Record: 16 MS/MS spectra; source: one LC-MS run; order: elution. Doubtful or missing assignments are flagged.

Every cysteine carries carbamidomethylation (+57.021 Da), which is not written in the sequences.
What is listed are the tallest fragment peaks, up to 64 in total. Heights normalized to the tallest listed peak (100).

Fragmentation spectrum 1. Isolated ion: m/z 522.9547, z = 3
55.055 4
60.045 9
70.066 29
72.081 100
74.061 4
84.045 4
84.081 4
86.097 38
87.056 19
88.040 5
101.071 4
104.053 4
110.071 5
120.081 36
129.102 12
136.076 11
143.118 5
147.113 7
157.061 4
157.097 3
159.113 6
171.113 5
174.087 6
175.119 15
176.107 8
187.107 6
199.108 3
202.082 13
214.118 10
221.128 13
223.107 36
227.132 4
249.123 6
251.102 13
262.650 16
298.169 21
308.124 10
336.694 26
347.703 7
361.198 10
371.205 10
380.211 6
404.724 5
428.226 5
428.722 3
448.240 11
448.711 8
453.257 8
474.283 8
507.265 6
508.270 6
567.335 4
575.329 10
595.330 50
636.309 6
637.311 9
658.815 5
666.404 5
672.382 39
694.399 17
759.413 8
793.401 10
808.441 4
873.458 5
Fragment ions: 175.12: y1+ +R, 361.20: y2+ +W, 474.28: y3+ +I, 575.33: y4+ +T, 672.38: y5+ +P, 336.69: y5++, 759.41: y6+ +S, 380.21: y6++, 873.46: y7+ +N, 453.26: b4+, 227.13: b4++, 262.65: b5++ +A, 595.33: b6+ +A, 298.17: b6++, 694.40: b7+ +V, 347.70: b7++, 808.44: b8+ +N, 404.72: b8++, 448.24: b9++ +S, 371.21: y6-H2O++, 428.23: y7-H2O++, 428.72: y7-NH3++, 507.27: b5-NH3+, 567.34: a6+, 666.40: a7+, 143.12: internal-AV-CO, 171.11: internal-AV, 174.09: internal-NS-CO, 199.11: internal-PT, 202.08: internal-NS, 214.12: internal-VN, 60.05: imm. S, 70.07: imm. P, 72.08: imm. V, 74.06: imm. T, 84.05: imm. Q-NH3, 86.10: imm. L/I, 87.06: imm. N, 101.07: imm. Q
Top hit: RPAQAAVNSPTIWR - 0.99
Elemental formula: C69H111N23O19
Monoisotopic mass: 1565.8427 Da
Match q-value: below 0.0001
Protein match: NAD-dependent epimerase/dehydratase domain-containing protein (CNAG_01081, J9VTM0)

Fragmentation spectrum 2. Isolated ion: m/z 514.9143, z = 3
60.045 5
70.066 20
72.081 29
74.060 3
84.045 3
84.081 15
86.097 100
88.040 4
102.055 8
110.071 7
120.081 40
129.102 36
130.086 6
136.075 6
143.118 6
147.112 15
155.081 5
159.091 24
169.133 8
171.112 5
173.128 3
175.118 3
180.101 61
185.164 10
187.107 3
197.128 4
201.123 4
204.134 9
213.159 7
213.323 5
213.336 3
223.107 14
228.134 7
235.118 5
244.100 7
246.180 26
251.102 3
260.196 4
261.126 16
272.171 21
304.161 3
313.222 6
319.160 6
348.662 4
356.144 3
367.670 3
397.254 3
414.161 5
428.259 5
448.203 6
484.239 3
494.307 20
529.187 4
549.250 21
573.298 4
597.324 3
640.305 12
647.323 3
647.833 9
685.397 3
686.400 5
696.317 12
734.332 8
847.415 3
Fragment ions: 147.11: y1+ +K, 74.06: y1++, 204.13: y2+ +G, 319.16: y3+ +D, 448.20: y4+ +E, 549.25: y5+ +T, 696.32: y6+ +F, 348.66: y6++, 251.10: b2+ +SY, 734.33: b6+, 367.67: b6++, 847.42: b7+ +L, 129.10: y1-H2O+, 130.09: y1-NH3+, 187.11: y2-NH3+, 60.05: a1+, 223.11: a2+, 356.14: internal-PEE, 484.24: internal-KPEE, 70.07: imm. P, 84.05: imm. E-H2O, 84.08: imm. K-NH3, 86.10: imm. L/I, 88.04: imm. D, 102.06: imm. E, 120.08: imm. F, 136.08: imm. Y
Top hit: SYKPEELFTEDGK - 0.99
Elemental formula: C69H103N15O25
Monoisotopic mass: 1541.7250 Da
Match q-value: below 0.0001
Protein match: Phosphoketolase (CNAG_06923, J9VR37)

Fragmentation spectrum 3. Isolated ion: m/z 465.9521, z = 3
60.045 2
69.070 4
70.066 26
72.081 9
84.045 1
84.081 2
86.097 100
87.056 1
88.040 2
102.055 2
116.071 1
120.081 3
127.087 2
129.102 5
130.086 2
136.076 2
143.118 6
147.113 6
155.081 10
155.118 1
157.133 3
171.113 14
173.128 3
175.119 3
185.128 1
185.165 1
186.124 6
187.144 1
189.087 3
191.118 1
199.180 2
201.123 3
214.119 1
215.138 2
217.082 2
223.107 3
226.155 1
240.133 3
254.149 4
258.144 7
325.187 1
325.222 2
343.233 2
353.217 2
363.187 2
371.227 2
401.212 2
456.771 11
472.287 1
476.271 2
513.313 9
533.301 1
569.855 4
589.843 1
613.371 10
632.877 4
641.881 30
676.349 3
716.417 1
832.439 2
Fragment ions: 175.12: y1+ +R, 472.29: y4+ +PSL, 456.77: y8++, 513.31: y9++ +L, 569.86: y10++ +L, 613.37: y11++ +S, 641.88: y12++ +G, 171.11: b2+ +IG, 258.14: b3+ +S, 371.23: b4+ +L, 632.88: y12-H2O++, 240.13: b3-H2O+, 353.22: b4-H2O+, 143.12: a2+, 343.23: a4+, 173.13: internal-SL-CO, 201.12: internal-SL, 60.05: imm. S, 70.07: imm. P, 72.08: imm. V, 84.05: imm. Q-NH3, 86.10: imm. L/I
Top hit: IGSLLGVQRPSLR - 0.99
Elemental formula: C61H110N20O17
Monoisotopic mass: 1394.8358 Da
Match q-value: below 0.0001
Protein match: 3'(2'),5'-bisphosphate nucleotidase (CNAG_07354, J9VIS3)

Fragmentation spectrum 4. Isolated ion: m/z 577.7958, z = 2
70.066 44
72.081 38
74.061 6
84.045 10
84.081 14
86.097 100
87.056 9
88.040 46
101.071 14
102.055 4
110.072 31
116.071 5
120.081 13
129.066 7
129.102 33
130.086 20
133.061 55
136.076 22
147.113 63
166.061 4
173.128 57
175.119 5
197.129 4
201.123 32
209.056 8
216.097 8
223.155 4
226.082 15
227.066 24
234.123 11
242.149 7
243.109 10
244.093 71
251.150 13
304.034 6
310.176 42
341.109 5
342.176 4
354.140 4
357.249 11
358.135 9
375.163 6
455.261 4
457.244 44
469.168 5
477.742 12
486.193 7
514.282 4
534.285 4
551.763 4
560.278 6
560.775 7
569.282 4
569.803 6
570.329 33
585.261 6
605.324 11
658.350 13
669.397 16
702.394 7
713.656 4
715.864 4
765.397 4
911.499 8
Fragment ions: 147.11: y1+ +K, 310.18: y2+ +Y, 457.24: y3+ +F, 570.33: y4+ +L, 669.40: y5+ +V, 911.50: y7+ +NQ, 244.09: b2+ +DQ, 358.14: b3+ +N, 486.19: b4+ +Q, 585.26: b5+ +V, 129.10: y1-H2O+, 130.09: y1-NH3+, 226.08: b2-H2O+, 227.07: b2-NH3+, 341.11: b3-NH3+, 469.17: b4-NH3+, 88.04: a1+, 216.10: a2+, 569.28: p-NH3++, 243.11: internal-QN, 342.18: internal-NQV, 455.26: internal-NQVL, 72.08: imm. V, 84.05: imm. Q-NH3, 84.08: imm. K-NH3, 86.10: imm. L/I, 87.06: imm. N, 101.07: imm. Q, 120.08: imm. F, 136.08: imm. Y
Top hit: DQNQVLFYK - 0.99
Elemental formula: C53H79N13O16
Monoisotopic mass: 1153.5768 Da
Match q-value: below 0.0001
Protein match: Malic enzyme (CNAG_06638, J9VNX0)

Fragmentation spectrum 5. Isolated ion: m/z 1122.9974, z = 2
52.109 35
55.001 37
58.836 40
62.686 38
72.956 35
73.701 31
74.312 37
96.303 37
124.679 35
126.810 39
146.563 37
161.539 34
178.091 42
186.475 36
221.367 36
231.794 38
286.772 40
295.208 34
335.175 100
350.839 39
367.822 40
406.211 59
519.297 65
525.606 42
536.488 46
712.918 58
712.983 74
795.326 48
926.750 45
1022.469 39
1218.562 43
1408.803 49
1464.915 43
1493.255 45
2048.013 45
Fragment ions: 335.18: y3+ +GMK, 406.21: y4+ +A, 519.30: y5+ +L, 795.33: b8+
Top hit: DAAADHDVVVSCANADDLAGMK - 0.60

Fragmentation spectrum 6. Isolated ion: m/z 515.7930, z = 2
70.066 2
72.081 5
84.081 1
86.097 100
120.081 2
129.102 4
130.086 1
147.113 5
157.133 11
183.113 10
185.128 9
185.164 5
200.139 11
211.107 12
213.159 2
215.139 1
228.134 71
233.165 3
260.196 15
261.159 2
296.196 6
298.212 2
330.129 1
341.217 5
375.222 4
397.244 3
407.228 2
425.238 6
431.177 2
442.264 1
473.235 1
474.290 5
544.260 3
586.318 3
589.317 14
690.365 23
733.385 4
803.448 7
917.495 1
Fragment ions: 147.11: y1+ +K, 260.20: y2+ +L, 375.22: y3+ +D, 474.29: y4+ +V, 589.32: y5+ +D, 690.37: y6+ +T, 803.45: y7+ +I, 917.50: y8+ +N, 228.13: b2+ +LN, 341.22: b3+ +I, 442.26: b4+ +T, 129.10: y1-H2O+, 130.09: y1-NH3+, 211.11: b2-NH3+, 425.24: b4-NH3+, 200.14: a2+, 215.14: internal-IT, 330.13: internal-DVD, 431.18: internal-TDVD, 72.08: imm. V, 84.08: imm. K-NH3, 86.10: imm. L/I
Top hit: LNITDVDLK - 0.99
Elemental formula: C45H79N11O16
Monoisotopic mass: 1029.5706 Da
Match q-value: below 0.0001
Protein match: Phosphoglycerate kinase (CNAG_03358, J9VQN8)
Another precursor seems to contribute: AIIFIDNPK (2+), giving 185.13: b2+, 298.21: b3+, 473.24: y4+, 586.32: y5+, 733.39: y6+

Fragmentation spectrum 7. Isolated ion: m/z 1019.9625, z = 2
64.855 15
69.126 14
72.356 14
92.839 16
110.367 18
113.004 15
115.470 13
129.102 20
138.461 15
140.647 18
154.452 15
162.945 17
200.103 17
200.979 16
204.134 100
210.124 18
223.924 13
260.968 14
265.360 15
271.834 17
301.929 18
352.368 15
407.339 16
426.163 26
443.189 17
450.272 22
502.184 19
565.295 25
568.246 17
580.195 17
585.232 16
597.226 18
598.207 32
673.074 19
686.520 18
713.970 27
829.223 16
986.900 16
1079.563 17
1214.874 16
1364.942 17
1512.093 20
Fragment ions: 204.13: y2+ +GK, 450.27: y4+ +FV, 565.30: y5+ +D, 200.10: b2+ +QA, 443.19: b4+ +NE, 129.10: y1-H2O+, 426.16: b4-NH3+, 597.23: b6-H2O+, 598.21: b6-NH3+
Top hit: QANEGDVSGPAPGM[Oxidation]FDFVGK - 0.90
Elemental formula: C88H131N23O31S
Monoisotopic mass: 2037.9102 Da
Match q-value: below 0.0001
Protein match: Long-chain fatty acid transporter (CNAG_06140, J9VY76)

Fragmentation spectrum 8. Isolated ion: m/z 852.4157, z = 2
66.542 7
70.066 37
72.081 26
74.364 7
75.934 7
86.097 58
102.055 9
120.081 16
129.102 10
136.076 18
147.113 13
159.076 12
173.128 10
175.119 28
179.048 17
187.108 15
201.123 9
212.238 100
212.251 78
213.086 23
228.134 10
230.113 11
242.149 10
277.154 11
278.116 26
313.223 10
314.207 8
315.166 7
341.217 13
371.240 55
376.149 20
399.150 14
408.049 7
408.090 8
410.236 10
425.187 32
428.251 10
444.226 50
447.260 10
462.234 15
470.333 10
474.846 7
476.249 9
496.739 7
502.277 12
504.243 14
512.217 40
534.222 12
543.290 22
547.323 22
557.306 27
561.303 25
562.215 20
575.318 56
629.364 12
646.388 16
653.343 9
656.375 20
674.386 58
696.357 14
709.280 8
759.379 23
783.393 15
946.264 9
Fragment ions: 175.12: y1+ +R, 371.24: y3+ +PV, 502.28: y4+ +M, 696.36: y6+ +GH, 783.39: y7+ +S, 653.34: y11++, 759.38: y13++ +PD, 399.15: b4+, 562.22: b5+ +Y, 709.28: b6+ +F, 159.08: a2+, 534.22: a5+, 376.15: internal-PDY, 447.26: internal-FVLS, 70.07: imm. P, 72.08: imm. V, 86.10: imm. L/I, 120.08: imm. F, 136.08: imm. Y
Top hit: DAPDYFVLSGHMPVR - 0.99
Elemental formula: C77H114N20O22S
Monoisotopic mass: 1702.8137 Da
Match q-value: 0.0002
Protein match: Vacuolar protein (CNAG_01314, J9VKQ6)

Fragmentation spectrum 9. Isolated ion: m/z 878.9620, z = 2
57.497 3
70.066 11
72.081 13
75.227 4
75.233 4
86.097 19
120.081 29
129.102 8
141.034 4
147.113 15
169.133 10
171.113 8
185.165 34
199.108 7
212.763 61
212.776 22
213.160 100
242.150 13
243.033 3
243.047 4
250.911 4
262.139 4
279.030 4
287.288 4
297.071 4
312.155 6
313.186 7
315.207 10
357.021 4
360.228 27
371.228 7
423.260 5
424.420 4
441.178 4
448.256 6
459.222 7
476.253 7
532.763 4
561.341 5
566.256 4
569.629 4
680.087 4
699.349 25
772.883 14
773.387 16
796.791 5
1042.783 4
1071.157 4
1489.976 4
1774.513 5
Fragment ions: 147.11: y1+ +K, 262.14: y2+ +D, 699.35: y12++, 772.88: y13++ +F, 213.16: b2+ +LV, 360.23: b3+ +F, 129.10: y1-H2O+, 185.17: a2+, 312.16: internal-PVD, 459.22: internal-FPVD, 70.07: imm. P, 72.08: imm. V, 86.10: imm. L/I, 120.08: imm. F, 773.39: y13++ isotope
Top hit: LVFPVDYVTADKFDK - 0.90
Elemental formula: C84H125N17O24
Monoisotopic mass: 1755.9083 Da
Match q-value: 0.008
Protein match: Phosphoglycerate kinase (CNAG_03358, J9VQN8)

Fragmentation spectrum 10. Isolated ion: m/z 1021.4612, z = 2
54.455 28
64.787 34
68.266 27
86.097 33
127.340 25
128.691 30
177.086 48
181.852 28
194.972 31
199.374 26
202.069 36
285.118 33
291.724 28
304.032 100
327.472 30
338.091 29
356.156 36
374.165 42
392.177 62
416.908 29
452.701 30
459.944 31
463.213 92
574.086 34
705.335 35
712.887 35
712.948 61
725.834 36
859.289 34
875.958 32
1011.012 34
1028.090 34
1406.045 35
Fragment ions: 177.09: y2+ +SA, 392.18: y5+ +AGS, 463.21: y6+ +A, 705.34: y8+ +LE, 725.83: b13++, 374.17: y5-H2O+, 86.10: imm. L/I
Top hit: SDDEASKQYLAELEAAGSSA - 0.90
Elemental formula: C84H132N22O37
Monoisotopic mass: 2040.9124 Da
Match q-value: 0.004
Protein match: Long-chain fatty acid transporter (CNAG_06140, J9VY76)

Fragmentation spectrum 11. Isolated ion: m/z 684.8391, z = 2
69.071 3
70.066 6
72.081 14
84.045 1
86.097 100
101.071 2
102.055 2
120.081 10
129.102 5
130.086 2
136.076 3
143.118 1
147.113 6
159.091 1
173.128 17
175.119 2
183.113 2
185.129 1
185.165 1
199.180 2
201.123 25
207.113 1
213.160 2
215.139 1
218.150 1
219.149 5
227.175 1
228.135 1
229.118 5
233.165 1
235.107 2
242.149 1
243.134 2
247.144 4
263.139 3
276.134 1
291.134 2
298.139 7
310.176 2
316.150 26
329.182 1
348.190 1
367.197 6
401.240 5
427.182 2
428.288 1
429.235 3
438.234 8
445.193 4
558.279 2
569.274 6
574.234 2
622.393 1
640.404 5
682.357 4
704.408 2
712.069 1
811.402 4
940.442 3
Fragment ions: 147.11: y1+ +K, 310.18: y2+ +Y, 367.20: y3+ +G, 438.23: y4+ +A, 569.27: y5+ +M, 682.36: y6+ +L, 811.40: y7+ +E, 940.44: y8+ +E, 201.12: b2+ +IS, 316.15: b3+ +D, 429.24: b4+ +L, 558.28: b5+ +E, 129.10: y1-H2O+, 130.09: y1-NH3+, 183.11: b2-H2O+, 298.14: b3-H2O+, 173.13: a2+, 401.24: a4+, 215.14: internal-LE-CO, 229.12: internal-DL, 243.13: internal-LE, 445.19: internal-SDLE, 84.05: imm. E-H2O, 86.10: imm. L/I, 102.06: imm. E, 136.08: imm. Y
Top hit: ISDLEELMAGYK - 0.99
Elemental formula: C60H97N13O21S
Monoisotopic mass: 1367.6643 Da
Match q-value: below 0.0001
Protein match: asparagine--tRNA ligase (CNAG_02418, J9VPU9)

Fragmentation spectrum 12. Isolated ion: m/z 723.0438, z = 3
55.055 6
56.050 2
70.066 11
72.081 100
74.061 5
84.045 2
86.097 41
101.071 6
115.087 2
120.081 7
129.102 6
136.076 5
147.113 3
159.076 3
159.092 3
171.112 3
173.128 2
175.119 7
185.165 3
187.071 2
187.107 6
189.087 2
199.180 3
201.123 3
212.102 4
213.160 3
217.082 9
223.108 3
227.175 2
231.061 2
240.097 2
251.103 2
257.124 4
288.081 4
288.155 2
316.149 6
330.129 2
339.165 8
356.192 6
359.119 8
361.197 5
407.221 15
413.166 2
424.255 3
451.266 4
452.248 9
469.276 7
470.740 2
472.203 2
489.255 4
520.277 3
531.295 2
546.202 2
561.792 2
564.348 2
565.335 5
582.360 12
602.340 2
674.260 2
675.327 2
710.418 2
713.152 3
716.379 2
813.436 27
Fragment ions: 175.12: y1+ +R, 361.20: y2+ +W, 489.26: y3+ +Q, 602.34: y4+ +L, 716.38: y5+ +N, 813.44: y6+ +P, 407.22: y6++, 257.12: b2+ +QQ, 356.19: b3+ +V, 469.28: b4+ +L, 582.36: b5+ +I, 710.42: b6+ +Q, 240.10: b2-NH3+, 339.17: b3-NH3+, 451.27: b4-H2O+, 452.25: b4-NH3+, 564.35: b5-H2O+, 565.34: b5-NH3+, 101.07: a1+, 173.13: internal-VT-CO, 185.17: internal-VL-CO, 189.09: internal-TD-CO, 199.18: internal-LI-CO, 201.12: internal-VT, 212.10: internal-PN, 213.16: internal-VL, 217.08: internal-TD, 227.18: internal-LI, 231.06: internal-DD, 316.15: internal-DVT, 330.13: internal-DDV, 359.12: internal-QDD, 424.26: internal-VPNL, 472.20: internal-IQDD, 70.07: imm. P, 72.08: imm. V, 74.06: imm. T, 84.05: imm. Q-NH3, 86.10: imm. L/I, 159.09: imm. W
Top hit: QQVLIQDDVTDVPNLQWR - 0.99
Elemental formula: C95H151N27O31
Monoisotopic mass: 2166.1069 Da
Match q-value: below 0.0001
Protein match: Heparinase II/III family protein (CNAG_01854, J9VZG6)

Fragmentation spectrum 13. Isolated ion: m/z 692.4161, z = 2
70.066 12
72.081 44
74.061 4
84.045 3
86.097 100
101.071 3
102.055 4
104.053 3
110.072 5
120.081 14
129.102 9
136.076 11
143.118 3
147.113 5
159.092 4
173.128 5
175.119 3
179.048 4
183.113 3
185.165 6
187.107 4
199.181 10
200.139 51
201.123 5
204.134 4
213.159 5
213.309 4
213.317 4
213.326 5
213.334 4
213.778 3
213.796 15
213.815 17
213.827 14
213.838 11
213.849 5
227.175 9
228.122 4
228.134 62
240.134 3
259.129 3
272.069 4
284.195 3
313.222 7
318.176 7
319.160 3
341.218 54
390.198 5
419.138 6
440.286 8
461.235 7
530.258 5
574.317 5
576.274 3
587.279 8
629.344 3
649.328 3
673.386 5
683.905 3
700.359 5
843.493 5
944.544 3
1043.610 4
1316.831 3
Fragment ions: 147.11: y1+ +K, 204.13: y2+ +G, 319.16: y3+ +D, 390.20: y4+ +A, 461.24: y5+ +A, 574.32: y6+ +L, 673.39: y7+ +V, 843.49: y9+ +GL, 944.54: y10+ +T, 1043.61: y11+ +V, 228.13: b2+ +NL, 341.22: b3+ +I, 440.29: b4+ +V, 129.10: y1-H2O+, 187.11: y2-NH3+, 200.14: a2+, 313.22: a3+, 683.91: p-NH3++, 173.13: internal-VT-CO, 183.11: internal-VT-H2O, 185.17: internal-IV-CO, 199.18: internal-LI-CO, 201.12: internal-VT, 213.16: internal-IV, 227.18: internal-LI, 284.20: internal-VLA, 72.08: imm. V, 74.06: imm. T, 86.10: imm. L/I
Top hit: NLIVTGLVLAADGK - 0.99
Elemental formula: C62H110N16O19
Monoisotopic mass: 1382.8133 Da
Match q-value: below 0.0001
Protein match: isoleucine--tRNA ligase (CNAG_00238, J9VDL3)

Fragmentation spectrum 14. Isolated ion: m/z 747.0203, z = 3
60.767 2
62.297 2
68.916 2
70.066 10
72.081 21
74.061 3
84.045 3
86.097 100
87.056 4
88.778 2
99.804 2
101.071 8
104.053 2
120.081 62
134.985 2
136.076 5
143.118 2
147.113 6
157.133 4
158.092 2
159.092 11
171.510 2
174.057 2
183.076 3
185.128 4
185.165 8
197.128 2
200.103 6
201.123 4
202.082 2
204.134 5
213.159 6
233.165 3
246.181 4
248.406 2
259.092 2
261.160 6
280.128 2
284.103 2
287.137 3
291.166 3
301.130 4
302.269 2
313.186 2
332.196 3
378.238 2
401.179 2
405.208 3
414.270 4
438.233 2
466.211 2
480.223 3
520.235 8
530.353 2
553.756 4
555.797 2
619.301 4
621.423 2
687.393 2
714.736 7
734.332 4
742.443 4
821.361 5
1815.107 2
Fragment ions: 147.11: y1+ +K, 74.06: y1++, 204.13: y2+ +G, 291.17: y3+ +S, 405.21: y4+ +N, 520.24: y5+ +D, 619.30: y6+ +V, 734.33: y7+ +D, 821.36: y8+ +S, 301.13: b2+ +WN, 466.21: y9-H2O++, 284.10: b2-NH3+, 157.13: internal-AL-CO, 185.13: internal-AL, 200.10: internal-AQ, 202.08: internal-NS, 233.17: internal-LF-CO, 261.16: internal-LF, 287.14: internal-AQS, 313.19: internal-LAQ, 332.20: internal-ALF, 72.08: imm. V, 84.05: imm. Q-NH3, 86.10: imm. L/I, 87.06: imm. N, 101.07: imm. Q, 104.05: imm. M, 120.08: imm. F, 159.09: imm. W
Top hit: WNNAGTMALFLAQSDVDNSGK - 0.90
Elemental formula: C96H147N27O33S
Monoisotopic mass: 2238.0375 Da
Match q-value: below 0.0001
Protein match: Eukaryotic translation initiation factor 2A (CNAG_05366, J9VWD6)

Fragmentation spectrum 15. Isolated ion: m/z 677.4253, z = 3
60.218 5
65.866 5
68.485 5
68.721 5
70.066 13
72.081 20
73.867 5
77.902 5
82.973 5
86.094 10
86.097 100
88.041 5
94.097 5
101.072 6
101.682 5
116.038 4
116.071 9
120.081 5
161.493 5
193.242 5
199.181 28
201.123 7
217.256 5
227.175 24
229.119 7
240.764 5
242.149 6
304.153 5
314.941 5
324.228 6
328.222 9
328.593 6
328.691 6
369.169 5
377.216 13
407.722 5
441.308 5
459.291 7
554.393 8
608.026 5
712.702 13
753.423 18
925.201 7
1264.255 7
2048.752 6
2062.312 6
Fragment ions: 328.69: y6++, 753.42: y7+ +P, 377.22: y7++, 227.18: b2+ +LI, 328.22: b3+ +T, 441.31: b4+ +L, 554.39: b5+ +L, 199.18: a2+, 201.12: internal-LS, 324.23: internal-LLP, 70.07: imm. P, 86.10: imm. L/I
Top hit: LITLLLPLLLSSPPSLPSR - 0.90
Elemental formula: C96H168N22O25
Monoisotopic mass: 2029.2551 Da
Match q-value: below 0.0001
Protein match: Pod-specific dehydrogenase SAC25 (CNAG_05095, J9VRL8)

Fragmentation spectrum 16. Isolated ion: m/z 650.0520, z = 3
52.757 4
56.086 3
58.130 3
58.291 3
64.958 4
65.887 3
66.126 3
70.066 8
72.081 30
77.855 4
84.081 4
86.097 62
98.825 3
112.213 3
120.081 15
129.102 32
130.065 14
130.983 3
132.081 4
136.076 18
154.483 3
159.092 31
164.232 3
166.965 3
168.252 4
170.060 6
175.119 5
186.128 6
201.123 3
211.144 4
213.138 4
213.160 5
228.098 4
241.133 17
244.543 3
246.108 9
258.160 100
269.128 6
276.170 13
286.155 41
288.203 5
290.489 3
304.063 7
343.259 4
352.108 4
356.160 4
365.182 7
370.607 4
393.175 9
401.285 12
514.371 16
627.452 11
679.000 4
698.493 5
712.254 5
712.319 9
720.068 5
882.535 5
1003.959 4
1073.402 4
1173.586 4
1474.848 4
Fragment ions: 175.12: y1+ +R, 288.20: y2+ +L, 401.29: y3+ +L, 514.37: y4+ +I, 627.45: y5+ +L, 698.49: y6+ +A, 286.16: b2+ +WV, 258.16: a2+, 211.14: internal-PL, 228.10: internal-SSA-H2O, 246.11: internal-SSA, 276.17: internal-FK, 393.18: internal-SSAF, 70.07: imm. P, 72.08: imm. V, 84.08: imm. K-NH3, 86.10: imm. L/I, 120.08: imm. F, 136.08: imm. Y, 159.09: imm. W
Top hit: WVSSAFKPLAYALILLR - 0.90
Elemental formula: C96H150N22O21
Monoisotopic mass: 1947.1346 Da
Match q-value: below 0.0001
Protein match: Alpha-amylase (CNAG_03146, J9VPG5)

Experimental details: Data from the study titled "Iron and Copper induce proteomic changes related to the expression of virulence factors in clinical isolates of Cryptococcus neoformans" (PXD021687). The sample comes from Cryptococcus neoformans VNI. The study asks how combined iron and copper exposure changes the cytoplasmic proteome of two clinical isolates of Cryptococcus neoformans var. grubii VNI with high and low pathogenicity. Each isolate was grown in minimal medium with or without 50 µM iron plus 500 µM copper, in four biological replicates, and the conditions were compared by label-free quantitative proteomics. Sample details: strain: clinical isolate 2807 (VNI); material: cytoplasmic protein extract of yeast cells; medium: minimal medium. The protease used was trypsin. Instrument: Q Exactive HF.